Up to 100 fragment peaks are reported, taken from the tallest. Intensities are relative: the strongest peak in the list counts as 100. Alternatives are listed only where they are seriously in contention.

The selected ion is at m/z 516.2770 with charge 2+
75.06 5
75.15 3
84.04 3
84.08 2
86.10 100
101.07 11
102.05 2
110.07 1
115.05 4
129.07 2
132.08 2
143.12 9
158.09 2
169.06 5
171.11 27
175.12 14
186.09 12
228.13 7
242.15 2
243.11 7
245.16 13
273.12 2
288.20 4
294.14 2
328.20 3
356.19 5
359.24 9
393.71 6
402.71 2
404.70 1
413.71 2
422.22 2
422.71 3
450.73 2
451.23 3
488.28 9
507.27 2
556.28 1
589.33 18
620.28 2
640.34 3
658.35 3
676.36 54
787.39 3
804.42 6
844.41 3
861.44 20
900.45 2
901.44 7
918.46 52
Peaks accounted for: y1 (175.12); y2 (288.20); y3 (359.24); y4 (488.28); y5 (589.33); y6 (676.36); y7 (804.42); y7 2+ (402.71); y8 (861.44); y9 (918.46); b2 (171.11); b3 (228.13); b4 (356.19); y1-NH3 (158.09); y6-H2O (658.35); y7-NH3 (787.39); y7-H2O 2+ (393.71); y8-NH3 (844.41); y8-H2O 2+ (422.22); y8-NH3 2+ (422.71); y9-H2O (900.45); y9-NH3 (901.44); y9-H2O 2+ (450.73); y9-NH3 2+ (451.23); a2 (143.12); a4 (328.20); p-H2O 2+ (507.27); internal GG (115.05); internal GQ (186.09); internal GGQ (243.11); internal GQS (273.12); imm(E-H2O) (84.04); imm(L/I) (86.10); imm(Q) (101.07)
Suggested sequence: LGGQSTEAIR (confidence 99%)
Monoisotopic mass: 1030.5407 Da | Source protein: Lytic murein transglycosylase (Pden_2510, A1B503) | Taxon: Paracoccus denitrificans | Order not shown by the fragments: none

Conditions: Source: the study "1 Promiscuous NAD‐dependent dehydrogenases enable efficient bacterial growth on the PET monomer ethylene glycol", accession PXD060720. Biological source: Paracoccus denitrificans SD1. The study asks which enzymes let Paracoccus denitrificans grow on the PET monomer ethylene glycol. Label-free whole-cell proteomics compared cells grown on ethylene glycol with cells grown on glyoxylate, and also profiled laboratory-evolved strains grown on ethylene glycol. Sample details: material: cells. Peptides were generated by digestion with trypsin. Data were collected with HCD fragmentation on Orbitrap Exploris 480.